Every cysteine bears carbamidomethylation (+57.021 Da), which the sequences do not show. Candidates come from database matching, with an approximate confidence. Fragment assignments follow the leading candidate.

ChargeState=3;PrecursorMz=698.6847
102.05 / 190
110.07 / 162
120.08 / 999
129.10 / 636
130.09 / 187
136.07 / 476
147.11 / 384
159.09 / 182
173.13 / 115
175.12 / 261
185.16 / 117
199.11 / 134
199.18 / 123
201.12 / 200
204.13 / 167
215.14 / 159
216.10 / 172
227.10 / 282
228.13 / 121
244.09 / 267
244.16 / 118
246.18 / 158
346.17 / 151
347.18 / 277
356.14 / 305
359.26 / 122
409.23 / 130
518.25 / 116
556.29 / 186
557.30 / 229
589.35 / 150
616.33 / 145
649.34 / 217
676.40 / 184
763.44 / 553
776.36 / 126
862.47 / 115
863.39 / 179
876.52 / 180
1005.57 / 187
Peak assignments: 147.11 = y1, 246.18 = y2, 359.26 = y3, 676.40 = y6, 763.44 = y7, 876.52 = y8, 1005.57 = y9, 616.33 = y11++, 244.09 = b2, 776.36 = b6, 863.39 = b7, 129.10 = y1-H2O, 130.09 = y1-NH3, 216.10 = a2, 173.13 = internal IS-CO, 199.11 = internal PE-CO, 201.12 = internal IS, 227.10 = internal PE, 356.14 = internal PEE, 102.05 = E immonium, 120.08 = F immonium
Sequences that fit: {"NEEKQFSPEEISSMVLVK": "almost certain, 99%"}
Chemical formula: C91H148N22O32S | Calculated mass: 2093.0351 Da | Precursor mass error: -1.3 ppm | Share of listed intensity explained: 62% | Observed mass: 2093.032 Da

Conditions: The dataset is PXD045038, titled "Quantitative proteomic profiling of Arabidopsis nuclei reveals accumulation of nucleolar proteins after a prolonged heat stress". The biological material was derived from Arabidopsis thaliana. Sample details: strain: Col-0; material: seedling nuclei; time: 15-day-old seedlings; medium: MS medium with 1% sucrose; extract: nuclear protein extract. The protein sample was treated with trypsin for digestion. The instrument was Q Exactive Plus.